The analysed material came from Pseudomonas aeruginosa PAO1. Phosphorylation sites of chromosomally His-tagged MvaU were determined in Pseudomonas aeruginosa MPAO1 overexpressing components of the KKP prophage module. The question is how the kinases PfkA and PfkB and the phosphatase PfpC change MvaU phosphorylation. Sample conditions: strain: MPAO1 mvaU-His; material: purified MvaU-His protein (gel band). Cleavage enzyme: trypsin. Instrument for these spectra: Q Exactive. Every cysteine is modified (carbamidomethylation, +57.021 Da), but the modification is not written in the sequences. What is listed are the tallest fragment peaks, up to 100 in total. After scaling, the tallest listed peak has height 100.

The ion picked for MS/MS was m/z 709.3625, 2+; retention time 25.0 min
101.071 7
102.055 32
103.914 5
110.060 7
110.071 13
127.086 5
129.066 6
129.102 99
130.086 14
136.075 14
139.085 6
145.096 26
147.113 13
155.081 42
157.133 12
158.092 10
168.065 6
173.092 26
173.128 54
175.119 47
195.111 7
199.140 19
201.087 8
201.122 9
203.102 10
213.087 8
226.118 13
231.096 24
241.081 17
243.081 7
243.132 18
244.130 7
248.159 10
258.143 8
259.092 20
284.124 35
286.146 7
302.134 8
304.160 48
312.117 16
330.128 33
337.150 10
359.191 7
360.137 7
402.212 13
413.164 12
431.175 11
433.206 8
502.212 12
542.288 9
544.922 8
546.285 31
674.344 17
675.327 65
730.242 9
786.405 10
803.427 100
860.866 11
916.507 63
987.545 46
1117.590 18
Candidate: ATEEAIKELQ(+0.98)ER
Conf.: confident, 99%
Chemical formula: C59H100N16O24
Calculated mass: 1416.7096 Da
Explained intensity: 66%
Cleavages seen: 10 of 11
Taxon: Pseudomonas aeruginosa
Residues the ladder does not order: A1-T2
Fragment matches:
imm E	102.055
a2	145.096
b2-H2O	155.081
y1-NH3	158.092
b2	173.092
y1	175.119
int(EA)	201.087
int(TE-CO)	203.102
int(TE-H2O)	213.087
int(TE)	231.096
int(EE-H2O)	241.081
int(EL)	243.132
int(KE)	258.143
int(EE)	259.092
b3-H2O	284.124
y2-H2O	286.146
b3	302.134
y2	304.160
int(EEA-H2O)	312.117
int(EEA)	330.128
int(TEE)	360.137
y6^2+	402.212
b4-H2O	413.164
b4	431.175
y3	433.206
b5	502.212
y4	546.285
y5	675.327
y6-NH3	786.405
y6	803.427
y7	916.507
y8	987.545